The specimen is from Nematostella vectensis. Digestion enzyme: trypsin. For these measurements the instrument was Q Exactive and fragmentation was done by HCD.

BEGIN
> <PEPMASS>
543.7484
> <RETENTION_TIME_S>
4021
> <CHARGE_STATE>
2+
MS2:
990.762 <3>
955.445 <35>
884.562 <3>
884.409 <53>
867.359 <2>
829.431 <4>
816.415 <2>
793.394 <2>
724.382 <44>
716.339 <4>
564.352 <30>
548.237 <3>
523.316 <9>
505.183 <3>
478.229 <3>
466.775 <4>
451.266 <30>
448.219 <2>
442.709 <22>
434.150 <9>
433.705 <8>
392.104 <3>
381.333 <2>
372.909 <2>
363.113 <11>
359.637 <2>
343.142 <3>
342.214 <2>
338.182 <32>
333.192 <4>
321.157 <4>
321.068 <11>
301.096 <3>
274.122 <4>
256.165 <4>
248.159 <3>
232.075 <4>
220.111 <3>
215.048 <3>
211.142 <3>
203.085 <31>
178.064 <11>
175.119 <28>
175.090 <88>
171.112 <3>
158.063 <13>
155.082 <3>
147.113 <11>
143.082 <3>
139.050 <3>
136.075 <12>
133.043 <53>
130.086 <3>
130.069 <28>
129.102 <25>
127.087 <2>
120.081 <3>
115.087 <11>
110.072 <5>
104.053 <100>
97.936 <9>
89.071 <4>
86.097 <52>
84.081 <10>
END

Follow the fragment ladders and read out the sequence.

Since the precursor at m/z 543.7484 has charge 2+, its neutral mass is 1085.482 Da.

The y ions, taken from the C-terminus, build up from water plus a proton (19.018):
y1 175.119: +156.101 = R
y2 338.182: +163.063 = Y
y3 451.266: +113.084 = L/I
y4 564.352: +113.086 = L/I
y5 724.382: +160.030 = C(+57.02)
y6 884.409: +160.027 = C(+57.02)
y7 955.445: +71.036 = A
Delta (MH+ - last y): 131.04 = M

From the N-terminus, the b series, with one proton (1.007) as its origin:
b2 203.085: +202.078 = perhaps A + M, or D + S, or T + T (order unknown)
b3 363.113: +160.028 = C(+57.02)

Matched peptide: MAC[Carbamidomethyl]C[Carbamidomethyl]LLYR. Calculated mass: 1085.482 Da. Caveat: nothing in these steps tells L from I.

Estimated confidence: 99%
What each peak is: {"175.119": "y1", "338.182": "y2", "451.266": "y3", "564.352": "y4", "724.382": "y5", "884.409": "y6", "442.709": "y6^2+", "955.445": "y7", "478.229": "y7^2+", "203.085": "b2", "363.113": "b3", "321.157": "y2-17", "175.090": "a2", "232.075": "AC[Carbamidomethyl] internal", "274.122": "C[Carbamidomethyl]L internal", "321.068": "C[Carbamidomethyl]C[Carbamidomethyl] internal", "392.104": "AC[Carbamidomethyl]C[Carbamidomethyl] internal", "434.150": "C[Carbamidomethyl]C[Carbamidomethyl]L internal", "86.097": "imm(L/I)", "104.053": "imm(M)", "133.043": "imm(C(cam))", "136.075": "imm(Y)"}